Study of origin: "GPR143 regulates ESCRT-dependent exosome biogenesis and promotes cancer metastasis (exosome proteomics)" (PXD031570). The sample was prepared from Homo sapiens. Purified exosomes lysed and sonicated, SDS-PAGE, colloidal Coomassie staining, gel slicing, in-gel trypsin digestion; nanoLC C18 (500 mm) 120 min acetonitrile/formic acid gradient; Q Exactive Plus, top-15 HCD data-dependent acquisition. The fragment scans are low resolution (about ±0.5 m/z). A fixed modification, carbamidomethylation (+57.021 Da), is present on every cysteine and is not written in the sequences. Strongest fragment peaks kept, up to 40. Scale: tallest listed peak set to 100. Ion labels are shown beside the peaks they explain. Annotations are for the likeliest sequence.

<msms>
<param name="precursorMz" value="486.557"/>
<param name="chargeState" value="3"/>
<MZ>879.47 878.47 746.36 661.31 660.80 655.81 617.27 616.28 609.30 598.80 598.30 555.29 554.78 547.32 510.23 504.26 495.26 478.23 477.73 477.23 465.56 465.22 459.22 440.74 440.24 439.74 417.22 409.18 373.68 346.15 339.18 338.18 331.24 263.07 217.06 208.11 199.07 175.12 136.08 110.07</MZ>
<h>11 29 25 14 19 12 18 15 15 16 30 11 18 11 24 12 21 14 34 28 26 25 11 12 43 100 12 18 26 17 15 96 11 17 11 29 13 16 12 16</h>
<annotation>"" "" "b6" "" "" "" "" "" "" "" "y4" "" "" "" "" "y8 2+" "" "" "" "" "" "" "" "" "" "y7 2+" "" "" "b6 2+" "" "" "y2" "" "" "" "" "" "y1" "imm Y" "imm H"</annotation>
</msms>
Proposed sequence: SILHQS(+79.97)GGPYYR - fair, 70%; else S(+79.97)ILHQSGGPYYR - speculative, 25%
Too few site-determining ions to place the modification firmly.
Neutral mass: 1456.649 Da